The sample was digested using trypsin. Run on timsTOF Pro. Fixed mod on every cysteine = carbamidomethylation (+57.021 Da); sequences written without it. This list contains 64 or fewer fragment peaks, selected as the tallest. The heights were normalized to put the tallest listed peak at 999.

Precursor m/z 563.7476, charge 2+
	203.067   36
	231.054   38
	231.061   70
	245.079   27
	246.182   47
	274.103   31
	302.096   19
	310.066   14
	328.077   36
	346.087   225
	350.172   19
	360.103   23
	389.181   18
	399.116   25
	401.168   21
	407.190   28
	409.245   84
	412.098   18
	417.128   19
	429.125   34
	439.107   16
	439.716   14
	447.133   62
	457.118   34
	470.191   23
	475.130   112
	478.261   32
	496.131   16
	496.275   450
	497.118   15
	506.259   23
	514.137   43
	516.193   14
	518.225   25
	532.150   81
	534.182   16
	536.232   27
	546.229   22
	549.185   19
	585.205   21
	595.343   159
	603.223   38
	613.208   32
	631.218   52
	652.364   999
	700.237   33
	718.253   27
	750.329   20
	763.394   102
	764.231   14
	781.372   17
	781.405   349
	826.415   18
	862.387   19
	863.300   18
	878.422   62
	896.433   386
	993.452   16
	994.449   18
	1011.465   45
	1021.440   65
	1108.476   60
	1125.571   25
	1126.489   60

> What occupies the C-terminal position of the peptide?
Lysine (K).

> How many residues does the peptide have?
A total of 10 residues.

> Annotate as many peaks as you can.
{"y2": 246.182, "y3": 409.245, "y4": 496.275, "y5": 595.343, "y6": 652.364, "y7": 781.405, "y8": 896.433, "y9": 1011.465, "b2": 231.061, "b3": 346.087, "b4": 475.130, "b5": 532.150, "b6": 631.218, "b7": 718.253, "y4-H2O": 478.261, "y7-H2O": 763.394, "y8-H2O": 878.422, "y8-H2O++": 439.716, "y9-H2O": 993.452, "b3-H2O": 328.077, "b4-H2O": 457.118, "b5-H2O": 514.137, "b6-H2O": 613.208, "b7-H2O": 700.237, "b8-H2O": 863.300, "a2": 203.067, "a4": 447.133, "a6": 603.223, "prec": 1126.489, "int(DEG)": 302.096, "int(VSY)": 350.172, "int(DDE)": 360.103, "int(DEGV)": 401.168, "int(GVSY)": 407.190, "y9-H2O isotope": 994.449}

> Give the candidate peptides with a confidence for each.
1. DDDEGVSYVK, secure, 99%

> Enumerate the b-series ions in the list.
b2, b3, b4, b5, b6 and b7.

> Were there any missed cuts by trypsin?
Missed cleavages: none.

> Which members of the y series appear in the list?
y2, y3, y4, y5, y6, y7, y8 and y9.

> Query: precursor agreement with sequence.
Against the calculated m/z of 563.7486, the error is -1.7 ppm.